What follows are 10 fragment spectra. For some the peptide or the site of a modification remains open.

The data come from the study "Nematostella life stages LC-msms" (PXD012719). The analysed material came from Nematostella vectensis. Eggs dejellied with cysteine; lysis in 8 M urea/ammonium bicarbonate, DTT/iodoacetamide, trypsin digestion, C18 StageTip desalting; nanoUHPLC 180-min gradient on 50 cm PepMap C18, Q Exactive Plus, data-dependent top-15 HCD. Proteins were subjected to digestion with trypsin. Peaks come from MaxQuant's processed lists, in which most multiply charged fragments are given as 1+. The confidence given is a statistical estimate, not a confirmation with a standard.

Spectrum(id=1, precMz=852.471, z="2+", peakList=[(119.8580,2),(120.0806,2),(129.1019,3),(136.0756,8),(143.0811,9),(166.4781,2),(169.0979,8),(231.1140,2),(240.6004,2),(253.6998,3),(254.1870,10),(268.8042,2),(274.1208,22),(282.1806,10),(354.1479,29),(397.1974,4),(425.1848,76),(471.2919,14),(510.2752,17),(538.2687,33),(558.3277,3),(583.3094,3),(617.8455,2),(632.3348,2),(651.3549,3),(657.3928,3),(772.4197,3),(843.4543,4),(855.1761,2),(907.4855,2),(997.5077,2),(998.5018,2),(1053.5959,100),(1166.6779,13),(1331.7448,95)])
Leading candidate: C[Pyro-carbamidomethyl]LPAIIPLADVSPNLK (more likely than not, 70%); alternatively none of these (less likely, 30%)
Observed mass: 1702.927 Da
Annotated peaks: 129.1019: y1-H2O | 169.0979: PA internal | 282.1806: LPA internal | 354.1479: b3 | 425.1848: b4 | 471.2919: y4 | 510.2752: a5 | 538.2687: b5 | 558.3277: y5 | 583.3094: PLADVS internal | 651.3549: b6 | 657.3928: y6 | 772.4197: y7 | 843.4543: y8 | 1053.5959: y10 | 1166.6779: y11

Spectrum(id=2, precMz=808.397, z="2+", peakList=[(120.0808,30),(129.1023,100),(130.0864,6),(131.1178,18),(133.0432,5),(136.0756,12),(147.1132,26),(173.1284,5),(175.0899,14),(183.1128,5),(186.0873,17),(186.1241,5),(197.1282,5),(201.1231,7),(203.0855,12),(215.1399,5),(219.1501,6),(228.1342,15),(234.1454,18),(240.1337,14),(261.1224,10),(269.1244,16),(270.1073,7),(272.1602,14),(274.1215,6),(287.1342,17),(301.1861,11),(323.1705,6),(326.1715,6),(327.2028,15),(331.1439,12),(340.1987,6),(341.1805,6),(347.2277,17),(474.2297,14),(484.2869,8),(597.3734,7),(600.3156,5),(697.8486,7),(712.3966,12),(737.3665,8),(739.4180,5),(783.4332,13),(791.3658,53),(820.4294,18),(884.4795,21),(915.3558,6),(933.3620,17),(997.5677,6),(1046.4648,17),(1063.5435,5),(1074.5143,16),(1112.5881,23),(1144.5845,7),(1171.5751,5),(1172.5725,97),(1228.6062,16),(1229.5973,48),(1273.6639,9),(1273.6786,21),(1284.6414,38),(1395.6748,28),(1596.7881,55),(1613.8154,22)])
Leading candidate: MAQGDDLTADLHSLK at M+1 (almost certain, 99%)
Modified residues: none; Calculated mass: 1613.7719 Da; Species: Nematostella vectensis; Observed mass: 1614.779 Da (M+1 peak)
Annotated peaks: 129.1023: y1-H2O | 130.0864: y1-NH3 | 147.1132: y1 | 175.0899: a2 | 203.0855: b2 | 331.1439: b3 | 347.2277: y3 | 484.2869: y4 | 597.3734: y5 | 697.8486: y13-H2O(2+) | 712.3966: y6 | 783.4332: y7 | 884.4795: y8 | 997.5677: y9 | 1112.5881: y10 | 1284.6414: y12 | 1395.6748: y13-NH3

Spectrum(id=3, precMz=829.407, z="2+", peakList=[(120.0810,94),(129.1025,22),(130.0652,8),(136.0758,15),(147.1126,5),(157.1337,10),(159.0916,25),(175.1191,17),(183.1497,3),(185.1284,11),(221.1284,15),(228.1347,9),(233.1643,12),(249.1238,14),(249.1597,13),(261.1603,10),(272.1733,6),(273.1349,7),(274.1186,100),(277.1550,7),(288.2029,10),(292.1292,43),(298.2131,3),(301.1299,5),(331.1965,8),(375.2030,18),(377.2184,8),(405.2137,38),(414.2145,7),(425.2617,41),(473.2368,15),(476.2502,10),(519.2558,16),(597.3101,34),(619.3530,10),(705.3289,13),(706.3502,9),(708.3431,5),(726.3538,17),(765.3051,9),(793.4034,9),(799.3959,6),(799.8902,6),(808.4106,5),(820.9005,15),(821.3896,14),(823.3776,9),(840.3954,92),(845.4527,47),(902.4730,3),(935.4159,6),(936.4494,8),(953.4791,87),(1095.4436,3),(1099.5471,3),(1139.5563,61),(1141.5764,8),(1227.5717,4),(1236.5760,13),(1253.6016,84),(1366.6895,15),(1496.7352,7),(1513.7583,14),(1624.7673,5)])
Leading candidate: [Carbamyl]-TFLNWINEGDHLR (highly likely, 90%)
Modified residues: carbamylation on the N-terminus; Calculated mass: 1656.8009 Da; Species: Nematostella vectensis; Observed mass: 1656.799 Da
Annotated peaks: 120.0810: immonium F | 159.0916: immonium W | 175.1191: y1 | 228.1347: LN internal | 233.1643: FL-CO internal | 261.1603: FL internal | 273.1349: NW-CO internal | 274.1186: b2-H2O | 288.2029: y2 | 292.1292: b2 | 301.1299: NW internal | 375.2030: FLN internal | 377.2184: a3 | 405.2137: b3 | 414.2145: LNW internal | 425.2617: y3 | 519.2558: b4 | 597.3101: y5 | 705.3289: b5 | 708.3431: y6-H2O | 726.3538: y6 | 820.9005: p-NH3(2+) | 840.3954: y7 | 936.4494: y8-NH3 | 953.4791: y8 | 1139.5563: y9 | 1236.5760: y10-NH3 | 1253.6016: y10 | 1366.6895: y11 | 1496.7352: y12-NH3 | 1513.7583: y12

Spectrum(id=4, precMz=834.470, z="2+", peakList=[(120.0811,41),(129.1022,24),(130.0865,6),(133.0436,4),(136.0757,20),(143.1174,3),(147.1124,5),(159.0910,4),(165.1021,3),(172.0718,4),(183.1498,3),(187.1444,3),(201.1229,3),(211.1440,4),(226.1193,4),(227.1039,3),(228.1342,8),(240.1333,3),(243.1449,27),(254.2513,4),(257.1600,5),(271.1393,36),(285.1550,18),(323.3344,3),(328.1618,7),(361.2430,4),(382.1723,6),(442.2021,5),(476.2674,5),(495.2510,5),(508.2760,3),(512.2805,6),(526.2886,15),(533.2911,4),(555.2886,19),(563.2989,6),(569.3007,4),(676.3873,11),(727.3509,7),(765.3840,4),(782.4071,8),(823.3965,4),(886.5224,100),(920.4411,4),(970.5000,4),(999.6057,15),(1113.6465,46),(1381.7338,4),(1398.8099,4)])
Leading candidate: [Carbamyl]-GGIGNINIPILSDLTK (highly likely, 85%); alternatively none of these (less likely, 15%)
Modified residues: carbamylation on the N-terminus; Calculated mass: 1666.9254 Da; Species: Nematostella vectensis; Observed mass: 1666.925 Da
Annotated peaks: 129.1022: y1-H2O | 130.0865: y1-NH3 | 147.1124: y1 | 172.0718: GN internal | 183.1498: IP-CO internal | 201.1229: LS internal | 211.1440: IP internal | 228.1342: NI internal | 243.1449: a3 | 271.1393: b3 | 285.1550: IGN internal | 328.1618: b4 | 361.2430: y3 | 442.2021: b5 | 476.2674: y4 | 526.2886: PILSD internal | 555.2886: b6 | 563.2989: y5 | 676.3873: y6 | 765.3840: b8-NH3 | 782.4071: b8 | 886.5224: y8 | 999.6057: y9 | 1113.6465: y10

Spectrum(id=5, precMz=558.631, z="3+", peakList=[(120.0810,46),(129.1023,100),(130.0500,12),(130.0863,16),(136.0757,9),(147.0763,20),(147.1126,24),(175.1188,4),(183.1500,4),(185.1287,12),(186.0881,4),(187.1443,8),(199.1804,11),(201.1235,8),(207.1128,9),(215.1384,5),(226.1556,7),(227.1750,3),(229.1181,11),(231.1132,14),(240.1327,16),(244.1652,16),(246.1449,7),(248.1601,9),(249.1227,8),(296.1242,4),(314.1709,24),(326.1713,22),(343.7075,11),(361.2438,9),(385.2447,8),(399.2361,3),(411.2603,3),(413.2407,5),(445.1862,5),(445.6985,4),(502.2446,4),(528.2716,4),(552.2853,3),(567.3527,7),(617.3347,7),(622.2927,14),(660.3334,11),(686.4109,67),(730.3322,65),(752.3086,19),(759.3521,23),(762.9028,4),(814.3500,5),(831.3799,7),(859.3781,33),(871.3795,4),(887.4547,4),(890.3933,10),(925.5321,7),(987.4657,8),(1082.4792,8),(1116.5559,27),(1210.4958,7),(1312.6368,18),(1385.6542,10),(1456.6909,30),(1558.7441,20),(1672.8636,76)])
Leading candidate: RLEESDEKPIDITK at M+1 (almost certain, 99%)
Modified residues: none; Calculated mass: 1671.8679 Da; Observed mass: 1672.871 Da (M+1 peak)
Annotated peaks: 129.1023: y1-H2O | 130.0863: y1-NH3 | 147.1126: y1 | 248.1601: y2 | 326.1713: PID internal | 343.7075: y6(2+) | 361.2438: y3 | 399.2361: b3 | 528.2716: b4 | 686.4109: y6 | 730.3322: b6 | 831.3799: a7 | 859.3781: b7 | 925.5321: y8-H2O | 987.4657: b8 | 1312.6368: b11 | 1672.8636: p

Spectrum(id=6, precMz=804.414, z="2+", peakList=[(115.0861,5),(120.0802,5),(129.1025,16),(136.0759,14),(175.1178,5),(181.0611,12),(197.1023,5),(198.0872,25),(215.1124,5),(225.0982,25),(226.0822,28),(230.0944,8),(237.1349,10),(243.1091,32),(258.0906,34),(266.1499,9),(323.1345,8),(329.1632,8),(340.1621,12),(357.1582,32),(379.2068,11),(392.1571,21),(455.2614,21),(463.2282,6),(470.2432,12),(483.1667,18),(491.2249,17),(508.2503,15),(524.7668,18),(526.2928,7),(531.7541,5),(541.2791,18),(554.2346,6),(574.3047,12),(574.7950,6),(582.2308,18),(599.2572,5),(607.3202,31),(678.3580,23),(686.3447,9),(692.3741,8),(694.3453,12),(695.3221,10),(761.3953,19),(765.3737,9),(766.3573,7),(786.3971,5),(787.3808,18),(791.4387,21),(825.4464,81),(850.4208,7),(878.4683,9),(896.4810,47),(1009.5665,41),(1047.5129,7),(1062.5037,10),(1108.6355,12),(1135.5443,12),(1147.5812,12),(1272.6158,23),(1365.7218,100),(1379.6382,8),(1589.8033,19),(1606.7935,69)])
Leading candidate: QNPC[Carbamidomethyl]VLAPTTAHVSL (almost certain, 99%)
Modified residues: carbamidomethylation on C4; Calculated mass: 1606.8137 Da; Observed mass: 1606.813 Da
Annotated peaks: 215.1124: a2 | 225.0982: b2-H2O | 226.0822: b2-NH3 | 230.0944: PC[Carbamidomethyl]-CO internal | 237.1349: HV internal | 243.1091: b2 | 258.0906: PC[Carbamidomethyl] internal | 323.1345: b3-NH3 | 340.1621: b3 | 357.1582: PC[Carbamidomethyl]V internal | 455.2614: y4 | 470.2432: PC[Carbamidomethyl]VL internal | 483.1667: b4-NH3 | 508.2503: PTTAH internal | 526.2928: y5 | 541.2791: PC[Carbamidomethyl]VLA internal | 582.2308: b5-NH3 | 599.2572: b5 | 607.3202: PTTAHV internal | 686.3447: b13-H2O(2+) | 695.3221: b6-NH3 | 765.3737: b7-H2O | 766.3573: b7-NH3 | 825.4464: y8 | 878.4683: y9-H2O | 896.4810: y9 | 1009.5665: y10 | 1108.6355: y11 | 1135.5443: b11-H2O | 1272.6158: b12-H2O | 1365.7218: y13

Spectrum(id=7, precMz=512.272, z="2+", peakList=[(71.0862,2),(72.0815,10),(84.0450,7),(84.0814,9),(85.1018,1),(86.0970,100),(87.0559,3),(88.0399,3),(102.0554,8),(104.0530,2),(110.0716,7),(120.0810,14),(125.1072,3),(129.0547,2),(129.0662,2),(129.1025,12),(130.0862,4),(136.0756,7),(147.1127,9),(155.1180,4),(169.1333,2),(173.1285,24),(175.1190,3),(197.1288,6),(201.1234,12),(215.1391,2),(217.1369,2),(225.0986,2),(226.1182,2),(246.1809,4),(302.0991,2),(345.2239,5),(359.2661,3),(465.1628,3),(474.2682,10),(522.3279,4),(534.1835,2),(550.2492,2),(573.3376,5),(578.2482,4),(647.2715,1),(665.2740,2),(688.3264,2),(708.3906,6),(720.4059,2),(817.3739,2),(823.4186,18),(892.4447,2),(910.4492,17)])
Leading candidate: LSN[Deamidated]GEYLVK (almost certain, 99%)
Modified residues: deamidation on N3; Calculated mass: 1022.5284 Da; Observed mass: 1022.529 Da
Annotated peaks: 72.0815: immonium V | 84.0450: immonium E-H2O | 84.0814: immonium K-NH3 | 86.0970: immonium L/I | 102.0554: immonium E | 129.1025: y1-H2O | 130.0862: y1-NH3 | 136.0756: immonium Y | 147.1127: y1 | 173.1285: a2 | 201.1234: b2 | 246.1809: y2 | 302.0991: N[Deamidated]GE internal | 359.2661: y3 | 465.1628: N[Deamidated]GEY internal | 522.3279: y4 | 647.2715: b6-H2O | 665.2740: b6 | 708.3906: y6 | 823.4186: y7 | 892.4447: y8-H2O | 910.4492: y8

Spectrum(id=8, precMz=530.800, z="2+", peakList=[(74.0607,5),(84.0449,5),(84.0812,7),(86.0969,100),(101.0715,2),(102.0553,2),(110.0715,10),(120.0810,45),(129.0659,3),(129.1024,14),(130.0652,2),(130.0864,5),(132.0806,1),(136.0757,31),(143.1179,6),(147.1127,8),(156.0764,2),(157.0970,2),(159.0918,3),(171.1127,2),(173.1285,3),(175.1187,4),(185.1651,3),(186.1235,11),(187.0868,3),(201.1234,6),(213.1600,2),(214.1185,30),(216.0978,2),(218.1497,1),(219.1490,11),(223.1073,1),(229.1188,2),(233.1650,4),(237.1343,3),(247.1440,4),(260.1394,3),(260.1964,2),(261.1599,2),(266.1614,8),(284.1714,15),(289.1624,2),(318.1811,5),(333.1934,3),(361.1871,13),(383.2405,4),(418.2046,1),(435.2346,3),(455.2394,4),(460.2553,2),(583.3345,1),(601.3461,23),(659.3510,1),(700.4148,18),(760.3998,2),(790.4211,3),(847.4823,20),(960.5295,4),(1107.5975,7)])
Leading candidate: [Carbamyl]-GIFVAFVHK (highly likely, 85%); alternatively none of these (less likely, 15%)
Modified residues: carbamylation on the N-terminus; Calculated mass: 1059.5866 Da; Species: Nematostella vectensis; Observed mass: 1059.585 Da
Annotated peaks: 84.0812: immonium K-NH3 | 86.0969: immonium L/I | 110.0715: immonium H | 120.0810: immonium F | 129.1024: y1-H2O | 130.0864: y1-NH3 | 143.1179: VA-CO internal | 147.1127: y1 | 171.1127: VA internal | 186.1235: a2 | 214.1185: b2 | 219.1490: FV-CO internal | 233.1650: IF-CO internal | 237.1343: VH internal | 247.1440: FV internal | 261.1599: IF internal | 266.1614: y2-H2O | 284.1714: y2 | 318.1811: FVA internal | 333.1934: a3 | 361.1871: b3 | 383.2405: y3 | 455.2394: AFVH internal | 460.2553: b4 | 601.3461: y5 | 700.4148: y6 | 847.4823: y7

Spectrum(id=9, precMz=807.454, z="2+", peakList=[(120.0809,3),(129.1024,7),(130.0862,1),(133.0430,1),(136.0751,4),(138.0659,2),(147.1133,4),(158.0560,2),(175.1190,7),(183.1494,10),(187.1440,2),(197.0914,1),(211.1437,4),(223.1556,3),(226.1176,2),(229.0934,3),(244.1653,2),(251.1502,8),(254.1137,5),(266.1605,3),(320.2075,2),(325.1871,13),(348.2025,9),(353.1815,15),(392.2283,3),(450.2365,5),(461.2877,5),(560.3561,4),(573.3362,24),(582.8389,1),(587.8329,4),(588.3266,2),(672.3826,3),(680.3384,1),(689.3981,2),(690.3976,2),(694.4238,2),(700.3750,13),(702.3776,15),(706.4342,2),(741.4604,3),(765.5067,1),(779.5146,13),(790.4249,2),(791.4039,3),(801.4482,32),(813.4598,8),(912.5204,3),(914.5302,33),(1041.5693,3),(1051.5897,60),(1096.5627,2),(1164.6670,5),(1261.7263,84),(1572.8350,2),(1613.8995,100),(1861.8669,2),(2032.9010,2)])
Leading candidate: VN[Ammonia-loss]GVPLHLVEPSTLR (more likely than not, 70%); alternatively none of these (less likely, 30%)
Observed mass: 1612.893 Da
Annotated peaks: 175.1190: y1 | 183.1494: PL-CO internal | 197.0914: b2 | 211.1437: PL internal | 223.1556: LH-CO internal | 226.1176: a3 | 251.1502: LH internal | 254.1137: b3 | 325.1871: a4 | 348.2025: PLH internal | 353.1815: b4 | 450.2365: b5 | 461.2877: PLHL internal | 560.3561: PLHLV internal | 573.3362: y5 | 582.8389: y10(2+) | 672.3826: y12-NH3(2+) | 689.3981: PLHLVE internal | 700.3750: b7 | 702.3776: y6 | 801.4482: y7 | 813.4598: b8 | 912.5204: b9 | 914.5302: y8 | 1041.5693: b10 | 1051.5897: y9 | 1164.6670: y10 | 1261.7263: y11 | 1613.8995: p

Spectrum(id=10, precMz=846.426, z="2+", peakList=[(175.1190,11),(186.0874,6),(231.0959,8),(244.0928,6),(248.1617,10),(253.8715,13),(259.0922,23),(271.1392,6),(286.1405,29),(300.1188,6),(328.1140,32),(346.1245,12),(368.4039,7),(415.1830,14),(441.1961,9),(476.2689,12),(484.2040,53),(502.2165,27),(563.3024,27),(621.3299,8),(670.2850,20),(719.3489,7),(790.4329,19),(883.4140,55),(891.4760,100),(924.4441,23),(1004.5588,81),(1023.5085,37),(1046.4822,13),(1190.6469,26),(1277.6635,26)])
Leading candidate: [Carbamyl]-IEESWITNLSDLTK (highly likely, 90%)
Modified residues: carbamylation on the N-terminus; Calculated mass: 1690.8414 Da; Species: Nematostella vectensis; Observed mass: 1690.837 Da
Annotated peaks: 231.0959: EE-CO internal | 248.1617: y2 | 259.0922: EE internal | 286.1405: b2 | 328.1140: EES-H2O internal | 346.1245: EES internal | 415.1830: b3 | 476.2689: y4 | 484.2040: b4-H2O | 502.2165: b4 | 563.3024: y5 | 670.2850: b5-H2O | 790.4329: y7 | 891.4760: y8 | 1004.5588: y9 | 1190.6469: y10 | 1277.6635: y11